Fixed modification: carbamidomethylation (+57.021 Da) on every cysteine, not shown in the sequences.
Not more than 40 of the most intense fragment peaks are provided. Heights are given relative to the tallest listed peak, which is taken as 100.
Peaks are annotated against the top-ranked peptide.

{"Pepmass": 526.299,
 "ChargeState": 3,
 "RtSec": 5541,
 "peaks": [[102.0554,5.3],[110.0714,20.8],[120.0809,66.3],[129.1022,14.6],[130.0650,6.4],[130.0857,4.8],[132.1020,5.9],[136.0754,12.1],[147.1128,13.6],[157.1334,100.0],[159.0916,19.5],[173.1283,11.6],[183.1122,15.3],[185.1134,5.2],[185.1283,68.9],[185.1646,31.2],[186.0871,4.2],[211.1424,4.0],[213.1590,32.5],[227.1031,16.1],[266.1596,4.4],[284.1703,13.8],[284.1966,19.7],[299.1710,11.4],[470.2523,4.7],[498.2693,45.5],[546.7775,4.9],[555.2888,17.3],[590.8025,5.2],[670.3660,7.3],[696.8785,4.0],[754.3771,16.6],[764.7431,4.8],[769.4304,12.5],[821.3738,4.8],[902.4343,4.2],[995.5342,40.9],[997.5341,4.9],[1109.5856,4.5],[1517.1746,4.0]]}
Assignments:
147.1128	y1
284.1703	y2
470.2523	y3
670.3660	y5
769.4304	y6
995.5342	y8
498.2693	y8^2
1109.5856	y9
555.2888	y9^2
590.8025	y10^2
696.8785	y12^2
185.1283	b2
284.1966	b3
129.1022	y1-H2O
130.0857	y1-NH3
266.1596	y2-H2O
546.7775	y9-NH3^2
157.1334	a2
185.1646	int(LV-CO)
186.0871	int(AN)
213.1590	int(LV)
227.1031	int(PE)
299.1710	int(LAN)
102.0554	immonium E
110.0714	immonium H
159.0916	immonium W
Proposed sequence: ALVLANPEVSLWHK [99%]
PTMs: none
Chemical formula: C74H117N19O19
Calculated monoisotopic mass: 1575.8773 Da
Bond coverage: 10 of 13
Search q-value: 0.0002
From protein: Midasin (Mdn1, A2ANY6)
Organism: Mus musculus
Measured neutral mass: 1575.875 Da

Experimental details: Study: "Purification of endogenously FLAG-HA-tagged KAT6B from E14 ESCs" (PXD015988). Source species: Mus musculus. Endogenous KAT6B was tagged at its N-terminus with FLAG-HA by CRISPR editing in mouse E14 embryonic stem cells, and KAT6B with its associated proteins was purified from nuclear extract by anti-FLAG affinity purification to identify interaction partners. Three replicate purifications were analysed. Enzymatic digestion was performed using trypsin. Measured on Orbitrap Fusion Lumos (HCD).